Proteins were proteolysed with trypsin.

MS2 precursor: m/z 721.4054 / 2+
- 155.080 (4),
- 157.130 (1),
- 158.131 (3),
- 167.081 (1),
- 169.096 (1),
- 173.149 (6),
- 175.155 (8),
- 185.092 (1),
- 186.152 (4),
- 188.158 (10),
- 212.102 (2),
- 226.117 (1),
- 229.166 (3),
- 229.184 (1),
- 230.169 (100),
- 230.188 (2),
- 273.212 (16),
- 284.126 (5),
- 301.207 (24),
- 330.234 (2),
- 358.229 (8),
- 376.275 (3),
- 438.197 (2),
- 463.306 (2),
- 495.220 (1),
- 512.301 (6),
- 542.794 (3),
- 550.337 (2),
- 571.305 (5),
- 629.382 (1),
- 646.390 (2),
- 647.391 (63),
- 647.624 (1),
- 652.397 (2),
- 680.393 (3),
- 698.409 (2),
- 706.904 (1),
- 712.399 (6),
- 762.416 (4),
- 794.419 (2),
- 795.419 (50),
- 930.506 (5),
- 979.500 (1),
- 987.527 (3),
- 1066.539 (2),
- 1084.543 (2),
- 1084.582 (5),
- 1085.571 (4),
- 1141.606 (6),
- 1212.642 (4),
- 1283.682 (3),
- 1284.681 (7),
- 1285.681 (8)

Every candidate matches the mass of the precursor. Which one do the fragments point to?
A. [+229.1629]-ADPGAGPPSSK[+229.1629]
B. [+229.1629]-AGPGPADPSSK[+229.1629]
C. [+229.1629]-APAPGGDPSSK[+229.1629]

Candidate B. Count of matched b and y ions: 10 for A, 18 for B and 12 for C.

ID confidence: 99%
Peaks accounted for:
376.28 → y_1+
463.31 → y_2+
550.34 → y_3+
647.39 → y_4+
762.42 → y_5+
930.51 → y_7+
987.53 → y_8+
1084.58 → y_9+
542.79 → y_9++
1141.61 → y_10+
571.31 → y_10++
301.21 → b_1+
358.23 → b_2+
512.30 → b_4+
680.39 → b_6+
795.42 → b_7+
979.50 → b_9+
1066.54 → b_10+
629.38 → y_4-H2O+
273.21 → a_1+
330.23 → a_2+
652.40 → a_6+
712.40 → precursor-H2O++
155.08 → internal GP
167.08 → internal PS-H2O
169.10 → internal PA
185.09 → internal PS
212.10 → internal GPG
226.12 → internal GPA
284.13 → internal PAD
438.20 → internal PGPAD
230.17 → intact tag